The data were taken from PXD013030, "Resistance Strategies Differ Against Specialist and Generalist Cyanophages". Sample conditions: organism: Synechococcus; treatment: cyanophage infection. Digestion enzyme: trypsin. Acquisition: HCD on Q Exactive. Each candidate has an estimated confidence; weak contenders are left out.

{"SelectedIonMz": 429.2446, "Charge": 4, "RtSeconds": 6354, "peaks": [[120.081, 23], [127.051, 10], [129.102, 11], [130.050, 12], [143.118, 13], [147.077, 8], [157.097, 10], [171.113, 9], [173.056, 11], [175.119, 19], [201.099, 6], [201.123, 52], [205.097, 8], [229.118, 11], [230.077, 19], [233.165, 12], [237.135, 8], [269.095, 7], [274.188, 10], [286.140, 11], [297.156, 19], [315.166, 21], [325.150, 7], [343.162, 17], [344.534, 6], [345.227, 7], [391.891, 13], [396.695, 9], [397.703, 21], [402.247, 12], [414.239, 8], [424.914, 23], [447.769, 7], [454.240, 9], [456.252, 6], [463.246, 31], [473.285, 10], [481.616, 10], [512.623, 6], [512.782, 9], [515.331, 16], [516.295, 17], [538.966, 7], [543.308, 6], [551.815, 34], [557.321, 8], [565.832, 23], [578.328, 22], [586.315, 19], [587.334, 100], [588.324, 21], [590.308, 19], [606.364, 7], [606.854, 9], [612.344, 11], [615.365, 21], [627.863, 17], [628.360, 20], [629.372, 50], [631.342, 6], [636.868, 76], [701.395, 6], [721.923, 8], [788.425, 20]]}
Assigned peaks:
- 175.119: y1
- 473.285: y4
- 171.113: b1
- 628.360: b5
- 456.252: y4-NH3
- 143.118: a1
Call: [+57.0215]-LVAMRDGLTARGLQR (prob. 35%)
Measured neutral mass: 1712.949 Da